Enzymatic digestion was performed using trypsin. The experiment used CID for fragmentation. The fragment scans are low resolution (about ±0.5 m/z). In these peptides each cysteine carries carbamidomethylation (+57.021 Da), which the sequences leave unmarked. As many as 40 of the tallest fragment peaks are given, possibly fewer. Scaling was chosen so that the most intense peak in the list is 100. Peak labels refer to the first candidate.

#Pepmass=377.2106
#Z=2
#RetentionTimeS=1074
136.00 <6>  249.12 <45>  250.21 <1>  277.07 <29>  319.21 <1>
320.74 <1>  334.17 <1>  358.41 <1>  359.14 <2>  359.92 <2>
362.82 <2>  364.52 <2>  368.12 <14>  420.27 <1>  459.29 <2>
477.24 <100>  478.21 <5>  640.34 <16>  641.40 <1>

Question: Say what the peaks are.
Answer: 319.21 is y3, 477.24 is y5, 640.34 is y6, 277.07 is b2, 459.29 is y5-H2O, 249.12 is a2, 368.12 is precursor-H2O 2+, 136.00 is Y immonium, 478.21 is y5 isotope, 641.40 is y6 isotope

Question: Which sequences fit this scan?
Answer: LYGTATK
Assignment confidence: 98%

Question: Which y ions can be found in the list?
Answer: y3, y5 and y6.